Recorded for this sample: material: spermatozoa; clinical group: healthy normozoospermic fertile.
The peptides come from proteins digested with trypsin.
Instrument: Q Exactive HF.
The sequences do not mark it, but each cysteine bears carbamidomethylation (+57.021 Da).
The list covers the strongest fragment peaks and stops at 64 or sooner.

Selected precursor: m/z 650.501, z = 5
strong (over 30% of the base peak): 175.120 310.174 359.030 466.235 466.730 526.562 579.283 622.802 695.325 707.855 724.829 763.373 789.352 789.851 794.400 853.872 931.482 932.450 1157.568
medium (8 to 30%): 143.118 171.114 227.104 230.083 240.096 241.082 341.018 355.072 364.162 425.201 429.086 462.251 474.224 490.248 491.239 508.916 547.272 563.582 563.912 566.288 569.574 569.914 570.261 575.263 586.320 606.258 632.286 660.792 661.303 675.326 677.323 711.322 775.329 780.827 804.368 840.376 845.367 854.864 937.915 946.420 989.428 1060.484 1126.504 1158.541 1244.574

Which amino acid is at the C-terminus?
Arginine [R].

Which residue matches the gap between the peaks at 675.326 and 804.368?
Delta = 129.042; match: glutamate (E) (residue mass 129.043).

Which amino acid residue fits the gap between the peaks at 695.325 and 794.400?
gap=99.075; residue=valine (V); residue mass=99.068

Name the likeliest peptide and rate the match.
(-17.03)-QQLHGQEQGHHGQEEQGLSPEHVEVYER
Confidence: 0.99
Other candidates: n/a

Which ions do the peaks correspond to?
175.12 = y(1) | 566.29 = y(4) | 695.33 = y(5) | 794.40 = y(6) | 466.24 = y(7)++ | 1157.57 = y(9) | 579.28 = y(9)++ | 1244.57 = y(10) | 622.80 = y(10)++ | 707.86 = y(12)++ | 240.10 = b(2) | 490.25 = b(4) | 547.27 = b(5) | 675.33 = b(6) | 804.37 = b(7) | 989.43 = b(9) | 1126.50 = b(10) | 632.29 = b(11)++ | 660.79 = b(12)++ | 724.83 = b(13)++ | 789.35 = b(14)++ | 526.56 = b(14)+++ | 853.87 = b(15)++ | 569.57 = b(15)+++ | 946.42 = b(17)++ | 677.32 = y(5)-H2O | 763.37 = y(13)-NH3++ | 780.83 = b(14)-NH3++ | 845.37 = b(15)-NH3++ | 143.12 = int GL-CO | 171.11 = int GL | 227.10 = int PE | 364.16 = int PEH | 569.91 = b(15)+++ isotope | 789.85 = b(14)++ isotope

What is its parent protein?
Protamine-2 (PRM2, P04554), residues 19 to 46.